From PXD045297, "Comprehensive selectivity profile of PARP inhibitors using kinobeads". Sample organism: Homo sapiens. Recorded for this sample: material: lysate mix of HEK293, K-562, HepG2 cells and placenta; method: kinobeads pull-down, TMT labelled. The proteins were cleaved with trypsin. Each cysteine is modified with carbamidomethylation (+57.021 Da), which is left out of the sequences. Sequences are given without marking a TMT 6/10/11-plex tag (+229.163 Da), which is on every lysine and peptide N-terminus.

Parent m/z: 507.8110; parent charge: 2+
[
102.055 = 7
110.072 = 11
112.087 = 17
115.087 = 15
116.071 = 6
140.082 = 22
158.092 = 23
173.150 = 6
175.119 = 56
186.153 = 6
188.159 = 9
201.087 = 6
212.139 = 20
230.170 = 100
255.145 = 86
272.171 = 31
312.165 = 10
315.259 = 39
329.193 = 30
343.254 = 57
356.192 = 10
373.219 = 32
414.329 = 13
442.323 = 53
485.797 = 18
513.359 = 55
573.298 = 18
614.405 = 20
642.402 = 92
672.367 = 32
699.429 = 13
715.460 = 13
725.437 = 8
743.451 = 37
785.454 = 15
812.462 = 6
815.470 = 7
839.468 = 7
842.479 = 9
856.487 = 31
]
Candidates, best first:
  LVAETPR [very strong, 99%]
PTMs: only the fixed ones; Precursor mass error: +0.2 ppm; Share of listed intensity explained: 76%; Observed mass: 1013.607 Da; Specificity: one end was not made by the enzyme; Residues whose order the peaks leave open: none
Peak labels:
- 102.055: imm(E)
- 112.087: imm(R-17)
- 158.092: y1-17
- 175.119: y1
- 201.087: int AE
- 230.170: whole tag
- 255.145: y2-17
- 272.171: y2
- 315.259: a1
- 343.254: b1
- 356.192: y3-17
- 373.219: y3
- 414.329: a2
- 442.323: b2
- 513.359: b3
- 573.298: y5
- 614.405: a4
- 642.402: b4
- 672.367: y6
- 725.437: b5-18
- 743.451: b5